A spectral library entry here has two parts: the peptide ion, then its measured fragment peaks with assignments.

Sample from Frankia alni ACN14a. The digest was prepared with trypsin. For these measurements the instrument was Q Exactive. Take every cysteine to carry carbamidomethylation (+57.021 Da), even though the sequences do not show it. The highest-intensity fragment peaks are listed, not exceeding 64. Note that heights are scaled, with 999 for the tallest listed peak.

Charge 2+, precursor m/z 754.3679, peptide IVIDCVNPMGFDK
```text
> 120.081 24 F immonium
> 129.102 42 y1-H2O
> 130.087 19 y1-NH3
> 133.043 44 C(cam) immonium
> 136.076 27
> 147.113 46 y1
> 175.119 17
> 183.114 18
> 185.165 999 a2
> 187.145 22
> 201.124 38 int(ID-CO)
> 212.103 16 int(NP)
> 213.160 765 b2
> 215.139 26
> 229.120 45 int(ID)
> 232.112 40 int(CV-CO)
> 260.106 35 int(CV)
> 262.140 83 y2
> 276.065 59 int(DC)
> 281.224 17
> 284.124 38
> 286.123 20 int(PMG)
> 298.140 50
> 326.245 22 b3
> 328.187 24 int(VID)
> 343.144 17 int(NPM)
> 351.205 16
> 361.156 17
> 374.149 30 int(CVN)
> 375.131 35 int(DCV)
> 389.148 113 int(IDC)
> 397.208 51
> 400.165 16 int(NPMG)
> 405.197 27
> 409.208 54 y3
> 433.191 26 int(PMGF)
> 441.271 22 b4
> 466.230 196 y4
> 488.220 38 int(VIDC)
> 489.168 28
> 496.277 16
> 534.240 15 y9²⁺
> 548.218 102 int(PMGFD)
> 566.229 16
> 597.269 55 y5
> 601.302 17 b5
> 602.257 33
> 662.265 25
> 676.313 52 y6-H2O
> 694.323 619 y6
> 700.244 16
> 790.357 21 y7-H2O
> 791.347 54 y7-NH3
> 808.366 338 y7
> 819.335 15
> 907.435 148 y8
> 921.368 20
> 1050.448 17 y9-NH3
> 1067.468 201 y9
> 1165.482 22
> 1182.493 420 y10
> 1278.569 16
> 1295.578 355 y11
> 1394.660 33
```
Confidence: 0.99

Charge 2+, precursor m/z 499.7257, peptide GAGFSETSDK
```text
> 70.066 713
> 72.082 342
> 74.061 136 T immonium
> 84.045 183 E-H2O immonium
> 84.081 485 K-NH3 immonium
> 86.097 269
> 87.080 101
> 101.071 930 a2
> 102.056 289 E immonium
> 104.053 110
> 110.072 999
> 112.087 195
> 120.081 643 F immonium
> 127.087 112
> 129.066 788 b2
> 129.102 705 y1-H2O
> 130.087 354 y1-NH3
> 141.066 540
> 147.113 792 y1
> 157.108 156
> 158.093 218 a3
> 175.119 624
> 177.102 536
> 186.088 311 b3
> 205.064 105
> 234.145 162
> 249.099 122
> 270.192 113
> 304.180 415
> 304.680 501
> 305.163 147
> 318.176 256
> 318.677 310
> 349.116 191
> 349.172 155 y3
> 382.699 99
> 383.199 179
> 401.232 411
> 403.233 105
> 413.163 134
> 432.222 130
> 447.227 172
> 450.221 338 y4
> 467.717 110
> 482.749 144
> 490.713 185
> 491.762 350
> 521.258 121
> 531.291 166
> 579.267 141 y5
> 602.324 208
> 635.346 119
> 655.307 132
> 666.294 927 y6
> 722.376 112
> 726.351 254
> 730.387 204
> 731.391 252
> 813.366 146 y7
> 823.430 95
> 851.406 247
> 859.435 141
> 860.433 169
> 870.385 425 y8
```
Confidence: 0.99